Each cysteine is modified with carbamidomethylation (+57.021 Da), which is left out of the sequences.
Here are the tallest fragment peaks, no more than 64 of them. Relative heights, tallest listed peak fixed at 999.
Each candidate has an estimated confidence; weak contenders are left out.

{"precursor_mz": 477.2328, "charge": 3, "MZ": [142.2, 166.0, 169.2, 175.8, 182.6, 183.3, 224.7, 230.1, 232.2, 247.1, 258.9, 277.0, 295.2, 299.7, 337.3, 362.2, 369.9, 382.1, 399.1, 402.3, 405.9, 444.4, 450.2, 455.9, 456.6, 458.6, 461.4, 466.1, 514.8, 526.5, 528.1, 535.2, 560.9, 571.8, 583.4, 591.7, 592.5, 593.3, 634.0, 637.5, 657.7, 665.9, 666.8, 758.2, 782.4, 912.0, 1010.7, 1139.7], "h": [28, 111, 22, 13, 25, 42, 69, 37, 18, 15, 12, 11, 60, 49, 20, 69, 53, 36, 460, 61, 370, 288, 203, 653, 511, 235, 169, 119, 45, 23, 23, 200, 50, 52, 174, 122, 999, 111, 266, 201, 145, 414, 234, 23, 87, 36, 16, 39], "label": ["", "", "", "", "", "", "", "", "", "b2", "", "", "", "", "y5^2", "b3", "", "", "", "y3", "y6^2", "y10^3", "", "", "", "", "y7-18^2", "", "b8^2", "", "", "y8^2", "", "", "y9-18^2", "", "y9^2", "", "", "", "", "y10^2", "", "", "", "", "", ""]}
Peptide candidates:
1) VM[+15.9949]DEEHRDKVR: very high, 99%
Mods: oxidation on M2; Molecular formula: C57H96N20O21S; Monoisotopic mass: 1428.6780 Da; Precursor mass error: -1.0 ppm; Intensity explained: 40%; Protein match: WD repeat-containing protein 46 (WDR46, O15213); Taxon: Homo sapiens; Stretches of unproven order: R7-D8, K9-R11

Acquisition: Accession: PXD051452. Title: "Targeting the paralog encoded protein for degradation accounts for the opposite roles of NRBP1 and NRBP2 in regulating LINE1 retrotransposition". The biological material was derived from Homo sapiens. The study asks how the paralogous pseudokinases NRBP1 and NRBP2 regulate LINE1 retrotransposition. Endogenous NRBP1/2 was immunoprecipitated from MCF-7 cells with an antibody recognising both proteins and compared with a normal rabbit IgG control, in three replicates, to define the interactome. Sample conditions: strain: MCF-7; material: cells; extract: immunoprecipitate, in-gel trypsin digest. The digestion used trypsin. Low-resolution MS/MS; allow 0.5 m/z on fragment masses.